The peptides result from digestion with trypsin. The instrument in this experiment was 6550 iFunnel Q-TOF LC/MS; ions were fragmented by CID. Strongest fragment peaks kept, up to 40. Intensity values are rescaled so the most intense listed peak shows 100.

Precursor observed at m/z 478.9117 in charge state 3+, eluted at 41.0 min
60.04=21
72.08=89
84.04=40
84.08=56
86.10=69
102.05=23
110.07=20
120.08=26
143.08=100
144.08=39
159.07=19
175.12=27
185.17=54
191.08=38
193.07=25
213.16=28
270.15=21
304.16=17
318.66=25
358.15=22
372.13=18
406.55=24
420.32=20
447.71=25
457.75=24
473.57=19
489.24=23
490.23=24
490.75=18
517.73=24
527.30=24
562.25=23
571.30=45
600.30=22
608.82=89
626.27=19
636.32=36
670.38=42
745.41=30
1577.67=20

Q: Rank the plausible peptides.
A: VKVDEVEFANER, probability 0.99

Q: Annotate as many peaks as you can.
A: 72.08 V immonium, 84.08 K-NH3 immonium, 571.30 b5, 670.38 b6, 84.04 E-H2O immonium, 636.32 y5, 175.12 y1, 120.08 F immonium, 318.66 y5²⁺, 489.24 y4, 102.05 E immonium, 304.16 y2

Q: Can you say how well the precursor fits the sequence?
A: That is an error of -1.2 ppm, since the calculated m/z is 478.9123.

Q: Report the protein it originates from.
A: Srp40 C-terminal domain-containing protein (L484_005570, W9R679, Morus notabilis), residues 278 to 289.

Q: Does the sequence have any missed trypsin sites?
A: missed=1; after K2.